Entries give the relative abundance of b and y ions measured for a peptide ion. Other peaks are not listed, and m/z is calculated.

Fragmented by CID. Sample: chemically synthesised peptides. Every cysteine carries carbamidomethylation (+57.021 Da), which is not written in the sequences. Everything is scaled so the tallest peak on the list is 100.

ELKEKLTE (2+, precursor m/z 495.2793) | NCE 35
mz 249.108 intens 29 y2
mz 374.216 intens 29 y6^2
mz 430.758 intens 100 y7^2
mz 619.330 intens 29 y5
mz 747.425 intens 29 y6

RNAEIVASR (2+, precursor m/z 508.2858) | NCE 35
mz 175.119 intens 36 y1
mz 262.151 intens 7 y2
mz 271.151 intens 7 b2
mz 333.188 intens 11 y3
mz 342.188 intens 14 b3
mz 377.714 intens 7 b7^2
mz 421.230 intens 4 b8^2
mz 430.235 intens 7 y8^2
mz 432.257 intens 32 y4
mz 471.231 intens 71 b4
mz 545.341 intens 82 y5
mz 584.315 intens 46 b5
mz 674.383 intens 18 y6
mz 683.383 intens 75 b6
mz 745.420 intens 50 y7
mz 754.421 intens 71 b7
mz 841.453 intens 61 b8
mz 859.463 intens 100 y8

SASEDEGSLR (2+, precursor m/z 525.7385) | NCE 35
mz 159.076 intens 9 b2
mz 175.119 intens 7 y1
mz 246.108 intens 6 b3
mz 288.203 intens 7 y2
mz 338.667 intens 4 y6^2
mz 375.151 intens 14 b4
mz 403.188 intens 3 y7^2
mz 432.257 intens 34 y4
mz 446.704 intens 100 y8^2
mz 482.223 intens 8 y9^2
mz 490.178 intens 16 b5
mz 561.299 intens 22 y5
mz 619.221 intens 9 b6
mz 676.242 intens 56 b7
mz 763.274 intens 3 b8
mz 805.369 intens 24 y7
mz 876.358 intens 4 b9
mz 892.401 intens 81 y8

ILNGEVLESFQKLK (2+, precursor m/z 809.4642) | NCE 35
mz 227.175 intens 1 b2
mz 260.197 intens 1 y2
mz 341.218 intens 10 b3
mz 388.292 intens 8 y3
mz 398.240 intens 3 b4
mz 496.792 intens 1 y8^2
mz 516.350 intens 5 y4
mz 527.282 intens 7 b5
mz 546.327 intens 7 y9^2
mz 610.848 intens 11 y10^2
mz 626.351 intens 10 b6
mz 639.359 intens 10 y11^2
mz 663.419 intens 17 y5
mz 679.869 intens 14 b12^2
mz 696.380 intens 100 y12^2
mz 736.411 intens 9 b13^2
mz 739.435 intens 7 b7
mz 750.451 intens 46 y6
mz 752.922 intens 56 y13^2
mz 868.477 intens 8 b8
mz 879.493 intens 43 y7
mz 955.509 intens 6 b9
mz 992.578 intens 70 y8
mz 1091.646 intens 54 y9
mz 1102.578 intens 5 b10
mz 1220.688 intens 8 y10
mz 1230.636 intens 8 b11
mz 1277.710 intens 17 y11
mz 1358.731 intens 6 b12
mz 1391.753 intens 17 y12
mz 1471.816 intens 17 b13

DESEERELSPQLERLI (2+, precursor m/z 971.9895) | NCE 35
mz 401.287 intens 5 y3
mz 530.330 intens 2 y4
mz 643.414 intens 2 y5
mz 677.396 intens 22 y11^2
mz 741.917 intens 23 y12^2
mz 746.295 intens 3 b6
mz 771.472 intens 1 y6
mz 806.439 intens 2 y13^2
mz 849.900 intens 57 b14^2
mz 868.525 intens 16 y7
mz 875.338 intens 5 b7
mz 906.442 intens 10 b15^2
mz 914.476 intens 100 y15^2
mz 955.557 intens 12 y8
mz 988.422 intens 4 b8
mz 1068.641 intens 9 y9
mz 1075.454 intens 9 b9
mz 1197.684 intens 8 y10
mz 1300.565 intens 3 b11
mz 1413.649 intens 3 b12
mz 1542.692 intens 7 b13

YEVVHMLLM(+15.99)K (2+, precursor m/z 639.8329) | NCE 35
mz 293.113 intens 73 b2
mz 294.148 intens 15 y2
mz 392.182 intens 34 b3
mz 394.712 intens 16 y6^2
mz 407.232 intens 16 y3
mz 436.720 intens 3 b7^2
mz 444.246 intens 6 y7^2
mz 491.250 intens 5 b4
mz 493.262 intens 5 b8^2
mz 493.780 intens 37 y8^2
mz 520.316 intens 11 y4
mz 558.301 intens 15 y9^2
mz 566.780 intens 2 b9^2
mz 628.309 intens 16 b5
mz 651.357 intens 19 y5
mz 759.349 intens 11 b6
mz 788.416 intens 63 y6
mz 872.433 intens 18 b7
mz 887.484 intens 37 y7
mz 985.518 intens 100 b8
mz 986.553 intens 84 y8
mz 1115.595 intens 3 y9
mz 1132.553 intens 18 b9

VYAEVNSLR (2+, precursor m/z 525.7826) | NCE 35
mz 175.119 intens 3 y1
mz 263.139 intens 27 b2
mz 288.203 intens 4 y2
mz 334.176 intens 8 b3
mz 375.235 intens 7 y3
mz 394.717 intens 3 y7^2
mz 463.219 intens 11 b4
mz 476.248 intens 7 y8^2
mz 489.278 intens 23 y4
mz 562.287 intens 8 b5
mz 588.346 intens 22 y5
mz 676.330 intens 4 b6
mz 717.389 intens 21 y6
mz 763.362 intens 6 b7
mz 788.426 intens 100 y7
mz 876.446 intens 4 b8
mz 951.489 intens 4 y8

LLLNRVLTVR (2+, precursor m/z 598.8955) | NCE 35
mz 175.119 intens 27 y1
mz 227.175 intens 33 b2
mz 274.187 intens 7 y2
mz 340.259 intens 13 b3
mz 355.240 intens 20 b6^2
mz 372.248 intens 13 y6^2
mz 375.235 intens 27 y3
mz 411.782 intens 13 b7^2
mz 429.269 intens 20 y7^2
mz 454.302 intens 13 b4
mz 485.811 intens 47 y8^2
mz 488.319 intens 53 y4
mz 542.353 intens 33 y9^2
mz 587.388 intens 67 y5
mz 610.404 intens 27 b5
mz 709.472 intens 100 b6
mz 822.556 intens 60 b7
mz 923.604 intens 33 b8
mz 970.616 intens 7 y8
mz 1022.672 intens 93 b9
mz 1083.700 intens 7 y9

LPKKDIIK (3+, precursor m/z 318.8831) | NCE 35
mz 147.113 intens 4 y1
mz 211.144 intens 3 b2
mz 234.171 intens 3 b4^2
mz 244.658 intens 1 y4^2
mz 260.197 intens 5 y2
mz 291.684 intens 14 b5^2
mz 348.226 intens 6 b6^2
mz 373.281 intens 14 y3
mz 404.768 intens 4 b7^2
mz 421.279 intens 100 y7^2
mz 488.308 intens 3 y4
mz 616.403 intens 3 y5

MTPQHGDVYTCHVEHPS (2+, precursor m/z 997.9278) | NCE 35
mz 340.162 intens 2 y3
mz 469.204 intens 2 y4
mz 568.273 intens 3 y5
mz 595.266 intens 3 b5
mz 652.287 intens 1 b6
mz 705.331 intens 4 y6
mz 763.829 intens 2 b13^2
mz 767.314 intens 10 b7
mz 769.328 intens 16 y13^2
mz 828.351 intens 6 b14^2
mz 865.362 intens 6 y7
mz 866.383 intens 8 b8
mz 881.884 intens 100 y15^2
mz 896.880 intens 56 b15^2
mz 932.408 intens 4 y16^2
mz 945.406 intens 5 b16^2
mz 966.410 intens 10 y8
mz 1029.446 intens 4 b9
mz 1129.473 intens 13 y9
mz 1130.494 intens 7 b10
mz 1228.542 intens 12 y10
mz 1290.524 intens 2 b11
mz 1343.568 intens 3 y11
mz 1400.590 intens 16 y12
mz 1427.583 intens 3 b12
mz 1526.651 intens 5 b13
mz 1537.649 intens 6 y13
mz 1655.694 intens 8 b14
mz 1792.753 intens 1 b15

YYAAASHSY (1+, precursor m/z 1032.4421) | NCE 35
mz 398.171 intens 2 b3
mz 406.172 intens 22 y3
mz 469.208 intens 2 b4
mz 493.204 intens 21 y4
mz 540.245 intens 3 b5
mz 564.241 intens 16 y5
mz 627.277 intens 4 b6
mz 635.278 intens 18 y6
mz 706.315 intens 26 y7
mz 764.336 intens 63 b7
mz 851.368 intens 100 b8
mz 869.379 intens 8 y8

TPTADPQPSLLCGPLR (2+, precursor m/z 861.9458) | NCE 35
mz 288.203 intens 3 y2
mz 300.155 intens 1 b3
mz 371.193 intens 3 b4
mz 385.256 intens 7 y3
mz 442.277 intens 6 y4
mz 486.219 intens 42 b5
mz 506.784 intens 2 y9^2
mz 602.308 intens 10 y5
mz 619.340 intens 13 y11^2
mz 676.853 intens 6 y12^2
mz 711.331 intens 16 b7
mz 712.372 intens 4 y13^2
mz 715.392 intens 12 y6
mz 762.896 intens 3 y14^2
mz 808.384 intens 5 b8
mz 811.422 intens 5 y15^2
mz 828.476 intens 3 y7
mz 915.508 intens 2 y8
mz 1008.500 intens 3 b10
mz 1012.561 intens 55 y9
mz 1121.584 intens 5 b11
mz 1140.619 intens 4 y10
mz 1237.672 intens 100 y11
mz 1281.614 intens 2 b12
mz 1352.699 intens 13 y12
mz 1423.736 intens 4 y13
mz 1524.784 intens 2 y14
mz 1548.773 intens 2 b15

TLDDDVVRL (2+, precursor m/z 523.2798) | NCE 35
mz 215.139 intens 19 b2
mz 288.203 intens 15 y2
mz 330.166 intens 6 b3
mz 387.271 intens 12 y3
mz 445.193 intens 5 b4
mz 457.733 intens 51 b8^2
mz 472.756 intens 3 y8^2
mz 486.340 intens 7 y4
mz 560.220 intens 3 b5
mz 601.367 intens 6 y5
mz 659.288 intens 5 b6
mz 716.394 intens 12 y6
mz 758.357 intens 9 b7
mz 831.421 intens 100 y7
mz 914.458 intens 4 b8